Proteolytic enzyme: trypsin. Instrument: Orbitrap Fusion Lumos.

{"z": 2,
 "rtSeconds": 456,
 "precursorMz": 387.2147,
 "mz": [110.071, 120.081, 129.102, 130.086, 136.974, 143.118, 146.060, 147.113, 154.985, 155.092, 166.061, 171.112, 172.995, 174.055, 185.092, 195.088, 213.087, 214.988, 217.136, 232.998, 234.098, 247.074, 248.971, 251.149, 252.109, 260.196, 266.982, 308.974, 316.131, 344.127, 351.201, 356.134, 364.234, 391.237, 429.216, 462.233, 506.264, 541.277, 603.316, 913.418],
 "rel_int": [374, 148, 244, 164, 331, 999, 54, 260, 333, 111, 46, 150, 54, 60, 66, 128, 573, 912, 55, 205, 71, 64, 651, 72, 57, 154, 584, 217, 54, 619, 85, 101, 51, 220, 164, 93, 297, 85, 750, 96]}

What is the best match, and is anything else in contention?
{"AVPDMLK": "confident, 98%"}

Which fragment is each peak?
129.10,y1-H2O
130.09,y1-NH3
143.12,a2
147.11,y1
171.11,b2
260.20,y2
344.13,int. PDM
391.24,y3
506.26,y4
603.32,y5

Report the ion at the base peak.
At m/z 143.118 the ion is a2, which denotes the first 2 residues (AV), charge 1+, minus CO.

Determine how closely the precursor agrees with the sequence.
From the calculated m/z, 387.2149, an error of -0.6 ppm follows.

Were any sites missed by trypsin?
Count: 0.

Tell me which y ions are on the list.
y1, y2, y3, y4 and y5.